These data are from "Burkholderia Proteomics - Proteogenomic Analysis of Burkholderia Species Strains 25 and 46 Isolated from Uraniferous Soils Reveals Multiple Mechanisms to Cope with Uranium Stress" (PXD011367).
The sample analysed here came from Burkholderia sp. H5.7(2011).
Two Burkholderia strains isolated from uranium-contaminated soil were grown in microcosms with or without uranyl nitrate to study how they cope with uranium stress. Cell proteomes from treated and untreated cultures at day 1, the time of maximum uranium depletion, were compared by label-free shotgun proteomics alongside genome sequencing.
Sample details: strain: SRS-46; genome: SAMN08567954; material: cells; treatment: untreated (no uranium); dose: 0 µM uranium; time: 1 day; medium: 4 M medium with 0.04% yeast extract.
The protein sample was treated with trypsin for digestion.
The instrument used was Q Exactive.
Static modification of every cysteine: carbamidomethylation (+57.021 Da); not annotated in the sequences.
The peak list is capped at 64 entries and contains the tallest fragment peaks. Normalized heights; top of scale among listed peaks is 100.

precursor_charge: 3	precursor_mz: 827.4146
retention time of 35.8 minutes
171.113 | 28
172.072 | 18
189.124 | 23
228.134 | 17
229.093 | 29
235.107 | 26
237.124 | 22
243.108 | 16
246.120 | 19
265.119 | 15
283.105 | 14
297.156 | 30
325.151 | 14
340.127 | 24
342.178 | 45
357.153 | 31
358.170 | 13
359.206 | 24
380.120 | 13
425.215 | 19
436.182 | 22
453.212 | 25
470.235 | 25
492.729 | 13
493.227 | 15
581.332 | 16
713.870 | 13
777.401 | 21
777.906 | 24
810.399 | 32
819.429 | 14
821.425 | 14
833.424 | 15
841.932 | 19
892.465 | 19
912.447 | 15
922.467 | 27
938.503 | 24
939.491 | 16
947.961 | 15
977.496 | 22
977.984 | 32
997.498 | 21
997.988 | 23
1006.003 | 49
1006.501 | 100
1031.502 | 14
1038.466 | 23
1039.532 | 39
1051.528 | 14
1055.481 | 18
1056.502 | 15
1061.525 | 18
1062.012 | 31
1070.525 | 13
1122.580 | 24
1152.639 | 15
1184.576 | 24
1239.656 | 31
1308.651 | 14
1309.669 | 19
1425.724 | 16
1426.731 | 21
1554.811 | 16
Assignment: IGGNQGGNTQGAWSLTKNDKTYAV [confident, 99%]
Modified residues: none
Formula: C106H166N32O37
Explained intensity: 54%
Backbone bonds with an ion: 14 of 23
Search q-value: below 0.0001
Fragment matches:
b2: 171.113
y2: 189.124
b3: 228.134
internal GGN: 229.093
internal QGG: 243.108
b4-NH3: 325.151
b4: 342.178
internal GGNQ: 357.153
internal KND: 358.170
b5-NH3: 453.212
b5: 470.235
y5: 581.332
y14^2: 777.401
y14^2 iso1: 777.906
y7: 810.399
y8: 938.503
y18^2: 977.496
y19-NH3^2: 997.498
y19^2: 1006.003
y19^2 iso1: 1006.501
b12-NH3: 1038.466
y9: 1039.532
b12: 1055.481
b21-NH3^2: 1056.502
y20-NH3^2: 1061.525
y10: 1152.639
y11: 1239.656
y12: 1425.724
y12 iso1: 1426.731